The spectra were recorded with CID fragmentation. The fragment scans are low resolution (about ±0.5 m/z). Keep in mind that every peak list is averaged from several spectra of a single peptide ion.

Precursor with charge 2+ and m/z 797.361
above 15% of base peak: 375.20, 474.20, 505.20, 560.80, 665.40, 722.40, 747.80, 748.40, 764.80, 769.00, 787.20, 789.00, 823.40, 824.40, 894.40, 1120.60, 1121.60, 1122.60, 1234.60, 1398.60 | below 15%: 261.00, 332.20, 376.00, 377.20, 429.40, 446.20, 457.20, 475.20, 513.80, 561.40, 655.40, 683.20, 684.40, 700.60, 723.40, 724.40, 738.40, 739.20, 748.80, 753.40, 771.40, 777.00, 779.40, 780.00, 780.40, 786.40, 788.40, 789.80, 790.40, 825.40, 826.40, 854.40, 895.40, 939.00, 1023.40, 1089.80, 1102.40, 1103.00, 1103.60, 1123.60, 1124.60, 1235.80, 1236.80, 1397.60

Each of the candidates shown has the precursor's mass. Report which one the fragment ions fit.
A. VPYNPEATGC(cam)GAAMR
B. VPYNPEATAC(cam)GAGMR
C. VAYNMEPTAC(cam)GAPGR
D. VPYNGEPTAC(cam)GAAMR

A, VPYNPEATGC(cam)GAAMR. The number of matched b and y ions is 16 for A, 13 for B, 3 for C and 10 for D.

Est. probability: 0.99
Peak assignments:
1120.60: y11+
1121.60: y11+ isotope
823.40: y8+
722.40: y7+
894.40: y9+
747.80: y14++
1234.60: y12+
505.20: y5+
560.80: y11++
665.40: y6+
824.40: y8+ isotope
474.20: b4+
457.20: b4-NH3+
723.40: y7+ isotope
895.40: y9+ isotope
1397.60: y13+
700.60: b6+
1023.40: y10+
683.20: b6-NH3+
771.40: b7+
446.20: a4+
854.40: b8-H2O+
332.20: a3+
753.40: b7-H2O+